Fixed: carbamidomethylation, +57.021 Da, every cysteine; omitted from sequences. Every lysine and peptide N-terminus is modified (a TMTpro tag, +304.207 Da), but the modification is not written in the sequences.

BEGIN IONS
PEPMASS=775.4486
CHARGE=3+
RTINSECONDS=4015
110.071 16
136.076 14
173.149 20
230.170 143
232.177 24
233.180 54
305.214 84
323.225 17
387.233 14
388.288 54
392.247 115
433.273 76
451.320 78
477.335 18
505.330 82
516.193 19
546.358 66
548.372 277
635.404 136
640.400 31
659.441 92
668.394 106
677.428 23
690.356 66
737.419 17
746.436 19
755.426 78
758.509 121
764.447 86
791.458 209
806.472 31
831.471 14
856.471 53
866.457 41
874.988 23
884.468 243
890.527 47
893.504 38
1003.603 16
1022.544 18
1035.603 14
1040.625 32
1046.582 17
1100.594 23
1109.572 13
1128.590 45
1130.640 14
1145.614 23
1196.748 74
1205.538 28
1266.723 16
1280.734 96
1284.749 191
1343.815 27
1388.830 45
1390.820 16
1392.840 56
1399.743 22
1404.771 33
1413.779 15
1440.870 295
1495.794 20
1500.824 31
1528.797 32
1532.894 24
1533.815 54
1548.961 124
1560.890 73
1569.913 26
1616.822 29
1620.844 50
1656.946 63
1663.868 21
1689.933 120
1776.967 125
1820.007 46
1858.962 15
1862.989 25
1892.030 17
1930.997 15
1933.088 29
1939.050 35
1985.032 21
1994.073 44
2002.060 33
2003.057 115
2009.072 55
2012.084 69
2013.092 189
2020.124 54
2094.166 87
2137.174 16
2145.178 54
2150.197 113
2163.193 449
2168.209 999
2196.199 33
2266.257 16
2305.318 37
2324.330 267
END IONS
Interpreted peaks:
136.076 → immonium Y
305.214 → whole tag
392.247 → b1
451.320 → y1
477.335 → a2
505.330 → b2
548.372 → y2
635.404 → y3
640.400 → a3
668.394 → b3
677.428 → int. PFK
737.419 → b4-H2O
746.436 → y4-H2O
755.426 → b4
764.447 → y4
806.472 → int. EPFK
856.471 → a5
866.457 → b5-H2O
884.468 → b5
893.504 → int. PFKES
1100.594 → a7
1128.590 → b7
1196.748 → y5
1343.815 → y6
1440.870 → y7
1532.894 → a8
1560.890 → b8
1569.913 → y8
1656.946 → y9
1689.933 → b9
1776.967 → b10
1820.007 → y10
1933.088 → y11
2324.330 → precursor
Top candidate: SLYSEPFKESPK
Assignment confidence: 0.99
Precursor mass error: -0.2 ppm; Matched intensity: 38%; Observed mass: 2323.324 Da; Residues the ladder does not order: none
Looks chimeric with: QLIVPNEK (2+), giving b2 546.358, b3 659.441, b4 758.509, y4 791.458, y5 890.527

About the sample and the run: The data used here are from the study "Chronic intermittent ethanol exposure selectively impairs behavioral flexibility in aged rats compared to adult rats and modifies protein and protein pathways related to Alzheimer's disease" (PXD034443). The analysed material came from Rattus norvegicus. Sample details: material: hippocampus; time: young adult (8 weeks old at start); tmt mix: ethanol gavage and water gavage rats; fraction: 9. Proteolysis was carried out with trypsin. Spectra from Q Exactive HF.